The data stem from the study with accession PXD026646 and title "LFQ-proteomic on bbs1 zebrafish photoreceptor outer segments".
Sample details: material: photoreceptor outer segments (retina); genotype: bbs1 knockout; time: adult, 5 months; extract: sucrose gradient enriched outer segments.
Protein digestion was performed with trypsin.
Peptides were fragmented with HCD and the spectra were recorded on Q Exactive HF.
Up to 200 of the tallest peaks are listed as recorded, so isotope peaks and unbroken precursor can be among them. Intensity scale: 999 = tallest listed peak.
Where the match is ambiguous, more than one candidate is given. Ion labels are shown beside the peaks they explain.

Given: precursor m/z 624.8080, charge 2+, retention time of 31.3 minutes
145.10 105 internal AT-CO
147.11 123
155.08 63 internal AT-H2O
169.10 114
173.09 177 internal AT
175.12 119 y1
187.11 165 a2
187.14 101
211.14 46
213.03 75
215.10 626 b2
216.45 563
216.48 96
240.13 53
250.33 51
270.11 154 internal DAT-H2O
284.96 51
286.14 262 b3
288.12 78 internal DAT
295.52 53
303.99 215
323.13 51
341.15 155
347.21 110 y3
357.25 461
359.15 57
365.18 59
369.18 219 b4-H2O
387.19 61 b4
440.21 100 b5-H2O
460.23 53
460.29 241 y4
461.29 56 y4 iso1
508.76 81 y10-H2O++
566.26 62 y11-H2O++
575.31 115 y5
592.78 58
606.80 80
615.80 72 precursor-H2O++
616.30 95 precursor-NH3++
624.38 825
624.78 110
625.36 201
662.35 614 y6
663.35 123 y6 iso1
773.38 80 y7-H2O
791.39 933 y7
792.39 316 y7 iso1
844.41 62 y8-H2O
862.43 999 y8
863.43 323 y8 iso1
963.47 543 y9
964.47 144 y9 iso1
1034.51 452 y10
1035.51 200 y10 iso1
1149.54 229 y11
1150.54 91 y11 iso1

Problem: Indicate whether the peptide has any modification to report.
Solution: No modifications to list.

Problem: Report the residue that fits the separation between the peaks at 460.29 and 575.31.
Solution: A difference of 115.02 is observed; it matches aspartate (D), residue mass 115.03.

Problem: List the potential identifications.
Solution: VDATAESDLATR
Posterior probability: 0.99

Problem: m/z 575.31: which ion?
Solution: The ion observed at m/z 575.31 is y5. It represents the last 5 residues (DLATR), charge 1+.

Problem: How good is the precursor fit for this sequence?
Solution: m/z calculated: 624.8070. Resulting error: +1.7 ppm.

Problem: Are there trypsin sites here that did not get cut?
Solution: It has none.

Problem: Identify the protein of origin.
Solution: Protein disulfide-isomerase A4 (pdia4, Q1ECX9), residues 232 to 243.